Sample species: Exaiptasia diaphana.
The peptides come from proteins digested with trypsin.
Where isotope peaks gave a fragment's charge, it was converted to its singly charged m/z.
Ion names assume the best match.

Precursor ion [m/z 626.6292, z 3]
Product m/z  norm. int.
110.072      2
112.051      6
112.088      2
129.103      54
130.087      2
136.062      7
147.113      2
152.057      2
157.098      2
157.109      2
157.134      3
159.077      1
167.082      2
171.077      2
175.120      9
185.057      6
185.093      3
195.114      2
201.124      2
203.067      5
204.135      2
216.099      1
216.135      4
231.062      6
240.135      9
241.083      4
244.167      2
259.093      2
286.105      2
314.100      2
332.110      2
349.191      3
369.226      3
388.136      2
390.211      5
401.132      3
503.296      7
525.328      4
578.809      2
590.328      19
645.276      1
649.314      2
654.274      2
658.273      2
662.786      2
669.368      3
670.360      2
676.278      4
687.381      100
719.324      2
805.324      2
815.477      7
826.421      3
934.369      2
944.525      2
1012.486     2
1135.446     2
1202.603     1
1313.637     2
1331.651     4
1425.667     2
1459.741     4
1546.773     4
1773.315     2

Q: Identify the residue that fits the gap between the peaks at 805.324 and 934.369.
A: The gap equals 129.045 and corresponds to glutamate (E), which has a residue mass of 129.043.

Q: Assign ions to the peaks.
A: 112.09: Imm-R-NH3, 157.10: int PS-CO, 157.11: y(1)-H2O, 167.08: int PS-H2O, 175.12: y(1), 185.09: int PS, 201.12: int SL, 203.07: a(2), 216.10: int SQ, 216.14: int SK, 231.06: b(2), 241.08: int EE-H2O, 259.09: int EE, 314.10: b(3)-H2O, 332.11: b(3), 388.14: int EEE, 390.21: y(3), 401.13: b(4)-H2O, 503.30: y(4), 590.33: y(5), 658.27: b(6)-H2O, 669.37: y(6)-H2O, 670.36: y(6)-NH3, 676.28: b(6), 687.38: y(6), 805.32: b(7), 815.48: y(7), 934.37: b(8), 944.53: y(8), 1202.60: y(10), 1313.64: y(11)-H2O, 1331.65: y(11), 1459.74: y(12), 1546.77: y(13)

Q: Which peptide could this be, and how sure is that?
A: DDTSKEEEEKPSLSQR
How sure: 99%

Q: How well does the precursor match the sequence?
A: Referenced to the computed m/z of 626.6290, the error is +0.4 ppm.

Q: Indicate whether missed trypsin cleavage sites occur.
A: missed=1; after K5.